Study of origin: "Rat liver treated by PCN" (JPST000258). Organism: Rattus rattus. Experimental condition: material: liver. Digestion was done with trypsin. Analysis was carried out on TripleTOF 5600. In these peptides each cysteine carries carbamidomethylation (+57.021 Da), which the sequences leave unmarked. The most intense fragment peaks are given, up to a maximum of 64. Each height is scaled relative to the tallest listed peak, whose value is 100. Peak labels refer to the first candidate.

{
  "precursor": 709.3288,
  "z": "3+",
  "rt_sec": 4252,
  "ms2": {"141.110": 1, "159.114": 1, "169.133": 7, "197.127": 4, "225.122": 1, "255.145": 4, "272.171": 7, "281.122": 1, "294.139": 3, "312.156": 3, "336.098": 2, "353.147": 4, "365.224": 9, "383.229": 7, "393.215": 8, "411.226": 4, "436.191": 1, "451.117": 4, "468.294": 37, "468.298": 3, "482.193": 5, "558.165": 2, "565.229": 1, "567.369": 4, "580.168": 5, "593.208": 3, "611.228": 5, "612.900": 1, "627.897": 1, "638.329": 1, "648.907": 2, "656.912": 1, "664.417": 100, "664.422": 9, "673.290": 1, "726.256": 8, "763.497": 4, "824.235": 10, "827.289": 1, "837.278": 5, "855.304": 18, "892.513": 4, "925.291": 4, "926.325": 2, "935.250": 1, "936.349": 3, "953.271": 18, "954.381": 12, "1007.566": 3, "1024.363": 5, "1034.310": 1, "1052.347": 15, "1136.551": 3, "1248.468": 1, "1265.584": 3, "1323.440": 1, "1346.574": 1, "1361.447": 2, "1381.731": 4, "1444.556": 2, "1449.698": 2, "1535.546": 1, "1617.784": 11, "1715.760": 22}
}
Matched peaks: 272.171 [y2]; 468.294 [y4]; 567.369 [y5]; 664.417 [y6]; 763.497 [y7]; 892.513 [y8]; 1007.566 [y9]; 1715.760 [y15]; 225.122 [b2]; 312.156 [b3]; 411.226 [b4]; 255.145 [y2-NH3]; 1449.698 [y13-H3PO4]; 1617.784 [y15-H3PO4]; 393.215 [b4-H2O]; 1444.556 [b13-H2O]; 197.127 [a2]; 383.229 [a4]; 336.098 [internal-PAS(ph)]; 580.168 [internal-PAS(ph)DE]
Assignment: (pyro)-QLSVPAS(ph)DEEDEVPVPVPR
Confidence in the match: firm, 99%
Formula: C89H141N22O36P | Calculated monoisotopic mass: 2124.9616 Da | Error: +1.4 ppm | Bonds covered: 10 of 18 | Protein: ATP-binding cassette sub-family F member 1 (Abcf1, Q6MG08) | Position in protein: 103-121 | Order not shown by the fragments: Q1-L2, P5-E10, P16-V17, P18-R19